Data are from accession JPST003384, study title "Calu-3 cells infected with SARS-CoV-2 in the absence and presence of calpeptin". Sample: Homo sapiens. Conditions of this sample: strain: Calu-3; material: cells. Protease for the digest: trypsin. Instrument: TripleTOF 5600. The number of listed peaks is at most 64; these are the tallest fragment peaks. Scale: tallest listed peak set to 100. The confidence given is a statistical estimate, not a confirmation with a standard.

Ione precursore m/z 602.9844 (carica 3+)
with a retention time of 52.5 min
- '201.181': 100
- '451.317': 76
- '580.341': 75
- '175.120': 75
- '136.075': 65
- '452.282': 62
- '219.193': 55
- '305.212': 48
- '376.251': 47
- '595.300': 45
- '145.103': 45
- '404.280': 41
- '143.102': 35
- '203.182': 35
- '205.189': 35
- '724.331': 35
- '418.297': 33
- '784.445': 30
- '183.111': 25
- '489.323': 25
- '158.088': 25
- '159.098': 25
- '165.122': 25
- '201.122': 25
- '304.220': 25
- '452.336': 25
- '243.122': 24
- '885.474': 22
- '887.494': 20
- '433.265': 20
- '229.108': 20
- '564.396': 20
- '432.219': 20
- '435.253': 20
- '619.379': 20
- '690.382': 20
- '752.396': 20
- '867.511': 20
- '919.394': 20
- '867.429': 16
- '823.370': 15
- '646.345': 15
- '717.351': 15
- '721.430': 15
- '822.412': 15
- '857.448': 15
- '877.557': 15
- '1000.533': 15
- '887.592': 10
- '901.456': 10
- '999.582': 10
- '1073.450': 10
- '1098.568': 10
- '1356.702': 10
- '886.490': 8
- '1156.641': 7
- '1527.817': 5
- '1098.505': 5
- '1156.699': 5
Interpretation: (+304.21)-AGFFGTVVEYGAER
Confidence in the match: almost certain
PTMs: an iTRAQ 8-plex tag on the N-terminus
Chemical formula: C76[13C]7H123N20[15N]O24
Monoisotopic mass: 1805.9255 Da
Cleavages seen: 8 of 13
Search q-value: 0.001
Source protein: DnaJ homolog subfamily C member 11 (DNAJC11, Q9NVH1)
Precursor neutral mass: 1805.931 Da
Annotated peaks:
175.12  y1
432.22  y4
724.33  y6
376.25  b1
433.27  b2
580.34  b3
784.45  b5
885.47  b6
136.08  imm Y
305.21  whole tag